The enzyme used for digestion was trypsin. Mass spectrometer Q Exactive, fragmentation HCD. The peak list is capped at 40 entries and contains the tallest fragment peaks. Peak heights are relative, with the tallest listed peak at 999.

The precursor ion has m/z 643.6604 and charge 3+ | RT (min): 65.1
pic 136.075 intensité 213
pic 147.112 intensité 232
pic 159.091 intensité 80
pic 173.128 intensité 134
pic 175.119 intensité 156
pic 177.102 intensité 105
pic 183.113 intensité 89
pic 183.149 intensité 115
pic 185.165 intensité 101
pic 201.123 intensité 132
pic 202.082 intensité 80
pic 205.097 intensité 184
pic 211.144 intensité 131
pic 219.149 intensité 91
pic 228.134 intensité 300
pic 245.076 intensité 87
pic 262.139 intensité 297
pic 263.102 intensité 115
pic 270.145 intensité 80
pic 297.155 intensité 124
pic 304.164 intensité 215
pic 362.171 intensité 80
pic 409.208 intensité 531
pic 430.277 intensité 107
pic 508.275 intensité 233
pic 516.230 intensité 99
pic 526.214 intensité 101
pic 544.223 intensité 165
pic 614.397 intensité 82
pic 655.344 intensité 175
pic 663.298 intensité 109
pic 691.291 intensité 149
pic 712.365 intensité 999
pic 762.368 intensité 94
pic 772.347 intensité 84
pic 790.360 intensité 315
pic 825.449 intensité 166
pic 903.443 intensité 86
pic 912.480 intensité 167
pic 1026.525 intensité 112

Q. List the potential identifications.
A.
* FN[+0.9840]EEGLVLNSLGFVFDK: 98%

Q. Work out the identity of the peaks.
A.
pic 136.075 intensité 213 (n/a)
pic 147.112 intensité 232 (y1)
pic 159.091 intensité 80 (n/a)
pic 173.128 intensité 134 (internal SL-CO)
pic 175.119 intensité 156 (n/a)
pic 177.102 intensité 105 (internal GF-CO)
pic 183.113 intensité 89 (internal SL-H2O)
pic 183.149 intensité 115 (n/a)
pic 185.165 intensité 101 (n/a)
pic 201.123 intensité 132 (internal SL)
pic 202.082 intensité 80 (internal NS)
pic 205.097 intensité 184 (internal GF)
pic 211.144 intensité 131 (n/a)
pic 219.149 intensité 91 (n/a)
pic 228.134 intensité 300 (internal LN)
pic 245.076 intensité 87 (internal N[+0.9840]E)
pic 262.139 intensité 297 (y2)
pic 263.102 intensité 115 (b2)
pic 270.145 intensité 80 (n/a)
pic 297.155 intensité 124 (n/a)
pic 304.164 intensité 215 (internal GFV)
pic 362.171 intensité 80 (internal VFD)
pic 409.208 intensité 531 (y3)
pic 430.277 intensité 107 (n/a)
pic 508.275 intensité 233 (y4)
pic 516.230 intensité 99 (n/a)
pic 526.214 intensité 101 (n/a)
pic 544.223 intensité 165 (n/a)
pic 614.397 intensité 82 (n/a)
pic 655.344 intensité 175 (y5)
pic 663.298 intensité 109 (a6)
pic 691.291 intensité 149 (b6)
pic 712.365 intensité 999 (y6)
pic 762.368 intensité 94 (a7)
pic 772.347 intensité 84 (b7-H2O)
pic 790.360 intensité 315 (b7)
pic 825.449 intensité 166 (y7)
pic 903.443 intensité 86 (b8)
pic 912.480 intensité 167 (y8)
pic 1026.525 intensité 112 (y9)

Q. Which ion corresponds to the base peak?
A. The peak at m/z 712.365 is y6: the last 6 residues (GFVFDK), charge 1+.

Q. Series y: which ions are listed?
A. y1, y2, y3, y4, y5, y6, y7, y8 and y9.

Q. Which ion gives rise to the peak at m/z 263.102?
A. What appears at m/z 263.102 is b2, namely the first 2 residues (FN), charge 1+.

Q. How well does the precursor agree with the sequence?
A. +1.4 ppm, based on a calculated m/z of 643.6595.